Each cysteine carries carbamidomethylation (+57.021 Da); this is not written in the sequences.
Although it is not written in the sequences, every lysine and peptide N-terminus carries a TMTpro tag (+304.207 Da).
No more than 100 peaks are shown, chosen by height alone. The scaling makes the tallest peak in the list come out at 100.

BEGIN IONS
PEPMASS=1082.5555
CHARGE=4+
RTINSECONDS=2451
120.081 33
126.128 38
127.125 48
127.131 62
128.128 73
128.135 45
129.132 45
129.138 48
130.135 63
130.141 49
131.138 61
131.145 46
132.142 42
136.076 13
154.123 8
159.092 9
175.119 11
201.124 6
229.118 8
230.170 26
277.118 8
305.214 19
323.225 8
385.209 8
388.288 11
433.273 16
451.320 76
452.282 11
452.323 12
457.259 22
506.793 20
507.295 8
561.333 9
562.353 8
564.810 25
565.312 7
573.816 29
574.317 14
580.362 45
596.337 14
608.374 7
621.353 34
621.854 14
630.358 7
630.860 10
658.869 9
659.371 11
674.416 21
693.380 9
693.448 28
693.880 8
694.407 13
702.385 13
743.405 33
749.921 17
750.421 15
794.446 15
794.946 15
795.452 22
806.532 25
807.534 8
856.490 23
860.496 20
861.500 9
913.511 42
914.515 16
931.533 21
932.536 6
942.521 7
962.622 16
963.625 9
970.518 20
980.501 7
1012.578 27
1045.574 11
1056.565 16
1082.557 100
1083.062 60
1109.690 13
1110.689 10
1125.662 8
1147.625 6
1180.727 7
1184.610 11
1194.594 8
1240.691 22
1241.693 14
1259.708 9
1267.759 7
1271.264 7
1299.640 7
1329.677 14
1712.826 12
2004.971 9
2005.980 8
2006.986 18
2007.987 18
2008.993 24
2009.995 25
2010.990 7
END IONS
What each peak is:
451.32 y1 +K
580.36 y2 +E
694.41 y3 +N
795.45 y4 +T
942.52 y5 +F
1056.57 y6 +N
1329.68 y8 +CI
433.27 b1 +Q
596.34 b2 +Y
743.41 b3 +F
856.49 b4 +I
913.51 b5 +G
1012.58 b6 +V
1125.66 b7 +L
1240.69 b8 +D
562.35 y2-H2O
1082.56 p^4
385.21 int(GVLD)
120.08 F immonium
136.08 Y immonium
305.21 cleaved tag
126.13 reporter
127.13 reporter
127.13 reporter
128.13 reporter
128.14 reporter
129.13 reporter
129.14 reporter
130.14 reporter
130.14 reporter
131.14 reporter
131.15 reporter
132.14 reporter
452.32 y1 13C
914.52 b5 13C
1241.69 b8 13C
Interpretation: QYFIGVLDIAGFEIFDFNSFEQLCINFTNEK 99%
Modified residues: only the fixed ones
Elemental formula: C190[13C]14H298N40[15N]4O57S
Precursor mass error: +2.0 ppm
Matched intensity: 58%
Cleavages seen: 15 of 30
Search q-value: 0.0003

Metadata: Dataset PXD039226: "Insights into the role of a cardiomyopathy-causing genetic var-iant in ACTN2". Sample from Mus musculus. Experimental condition: strain: C57BL/6J; material: embryonic heart ventricle; time: embryonic day 15.5; multiplexed genotypes: wild type and homozygous Actn2 p.Met228Thr (6 each). Proteins were subjected to digestion with trypsin. Recorded on Q Exactive HF.